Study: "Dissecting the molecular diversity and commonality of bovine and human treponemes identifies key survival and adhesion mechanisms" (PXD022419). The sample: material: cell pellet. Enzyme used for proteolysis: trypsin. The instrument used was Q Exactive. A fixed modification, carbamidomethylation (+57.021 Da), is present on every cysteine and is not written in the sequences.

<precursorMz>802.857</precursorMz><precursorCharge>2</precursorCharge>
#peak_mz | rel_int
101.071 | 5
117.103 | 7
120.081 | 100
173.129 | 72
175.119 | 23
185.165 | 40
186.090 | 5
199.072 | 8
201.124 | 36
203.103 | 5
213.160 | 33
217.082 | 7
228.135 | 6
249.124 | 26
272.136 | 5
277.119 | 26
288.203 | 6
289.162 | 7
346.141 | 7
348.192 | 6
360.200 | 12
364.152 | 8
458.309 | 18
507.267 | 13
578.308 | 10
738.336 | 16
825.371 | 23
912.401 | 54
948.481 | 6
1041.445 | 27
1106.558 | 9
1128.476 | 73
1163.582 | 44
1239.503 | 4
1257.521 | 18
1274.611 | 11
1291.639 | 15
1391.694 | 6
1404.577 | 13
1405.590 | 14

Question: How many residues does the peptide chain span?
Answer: Its length is 14 residues.

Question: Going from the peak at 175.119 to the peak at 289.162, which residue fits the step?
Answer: Observed 114.043, residue mass 114.043, matched to asparagine (N).

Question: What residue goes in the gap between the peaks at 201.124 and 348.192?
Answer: A difference of 147.068 is observed; it matches phenylalanine (F), residue mass 147.068.

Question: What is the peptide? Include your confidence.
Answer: SIFESESSCAFANR (very high)

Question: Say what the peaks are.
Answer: F immonium at 120.081 | a2 at 173.129 | y1 at 175.119 | internal AN at 186.090 | internal ES-H2O at 199.072 | b2 at 201.124 | internal ES at 217.082 | internal FE-CO at 249.124 | y2-NH3 at 272.136 | internal FE at 277.119 | y2 at 289.162 | internal FES-H2O at 346.141 | b3 at 348.192 | y3 at 360.200 | internal FES at 364.152 | y4 at 507.267 | y5 at 578.308 | y6 at 738.336 | y7 at 825.371 | y8 at 912.401 | y9 at 1041.445 | y10 at 1128.476 | y11-H2O at 1239.503 | y11 at 1257.521 | y12 at 1404.577 | y12 13C at 1405.590
Likely co-fragmented peptide: VIVQGGTFNNDAVLR (2+), giving b2 at 213.160 | y2 at 288.203 | y4 at 458.309 | y10 at 1106.558 | y11 at 1163.582 | y12 at 1291.639